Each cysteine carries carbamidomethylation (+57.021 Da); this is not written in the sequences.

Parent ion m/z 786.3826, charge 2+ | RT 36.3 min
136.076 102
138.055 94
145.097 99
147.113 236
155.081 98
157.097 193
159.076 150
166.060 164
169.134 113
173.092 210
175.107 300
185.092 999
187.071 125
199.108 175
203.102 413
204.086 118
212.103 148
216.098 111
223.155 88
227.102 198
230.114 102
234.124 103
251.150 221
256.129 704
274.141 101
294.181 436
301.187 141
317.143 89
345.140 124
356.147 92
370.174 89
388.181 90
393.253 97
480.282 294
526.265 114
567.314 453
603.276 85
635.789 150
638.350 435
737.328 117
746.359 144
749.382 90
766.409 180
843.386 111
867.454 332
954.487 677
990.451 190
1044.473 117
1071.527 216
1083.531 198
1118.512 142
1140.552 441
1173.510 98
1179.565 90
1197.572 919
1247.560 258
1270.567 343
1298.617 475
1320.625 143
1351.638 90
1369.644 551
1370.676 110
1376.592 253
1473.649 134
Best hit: TTATGGESTQASSVFK, almost certain
Modifications: none; Calculated monoisotopic mass: 1570.7475 Da; Source protein: Microtubule-associated protein (MAP2, A0A6J2CJF9); Precursor neutral mass: 1570.751 Da; Order not shown by the fragments: none
Peak identities: TA-CO internal at 145.10; y1+ at 147.11; TA-H2O internal at 155.08; TG internal at 159.08; TA internal at 173.09; a2+ at 175.11; b2-H2O+ at 185.09; GE internal at 187.07; b2+ at 203.10; TQ-H2O internal at 212.10; TGG internal at 216.10; TQ internal at 230.11; b3-H2O+ at 256.13; b3+ at 274.14; y2+ at 294.18; STQ internal at 317.14; TGGE internal at 345.14; STQA internal at 388.18; y3+ at 393.25; y4+ at 480.28; y5+ at 567.31; y6+ at 638.35; y7-NH3+ at 749.38; y7+ at 766.41; y8+ at 867.45; y9+ at 954.49; y10+ at 1083.53; y11+ at 1140.55; y12-H2O+ at 1179.57; y12+ at 1197.57; y13+ at 1298.62; y14-H2O+ at 1351.64

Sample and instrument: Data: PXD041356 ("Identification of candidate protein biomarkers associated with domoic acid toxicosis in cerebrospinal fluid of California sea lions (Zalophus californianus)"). The biological source of the sample is Zalophus californianus. Experimental condition: material: cerebrospinal fluid; setting: stranded animals in rehabilitation, collected post-mortem. The peptides result from digestion with trypsin. Data were collected on Orbitrap Fusion Lumos.